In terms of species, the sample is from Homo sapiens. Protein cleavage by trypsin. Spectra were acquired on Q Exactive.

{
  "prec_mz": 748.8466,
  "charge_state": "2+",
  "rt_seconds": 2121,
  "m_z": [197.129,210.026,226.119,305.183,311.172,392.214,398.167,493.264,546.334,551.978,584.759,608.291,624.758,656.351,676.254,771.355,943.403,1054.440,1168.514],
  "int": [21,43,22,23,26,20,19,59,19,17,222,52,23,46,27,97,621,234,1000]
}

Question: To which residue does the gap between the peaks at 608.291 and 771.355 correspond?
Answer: The peaks are 163.064 apart, matching tyrosine (Y) with residue mass 163.063.

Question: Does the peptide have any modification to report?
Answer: No reportable modification.

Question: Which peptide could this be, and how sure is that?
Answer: LTNPQGDYDTSTGK
Confidence: 0.99

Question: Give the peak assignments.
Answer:
- y3, 305.183
- y4, 392.214
- y5, 493.264
- y6, 608.291
- y7, 771.355
- y9, 943.403
- y11, 1168.514
- y11(2+), 584.759
- y10-NH3, 1054.440
- b2-H2O, 197.129
- b3-H2O, 311.172
- internal-PQ, 226.119
- internal-PQGD, 398.167

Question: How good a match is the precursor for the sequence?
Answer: The calculated m/z equals 748.8468; accordingly, the error equals -0.3 ppm.

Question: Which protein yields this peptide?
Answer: Complement C1q subcomponent subunit C (C1QC, P02747), residues 144 to 157.

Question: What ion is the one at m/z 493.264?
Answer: It is y5 at m/z 493.264: the last 5 residues (TSTGK), charge 1+.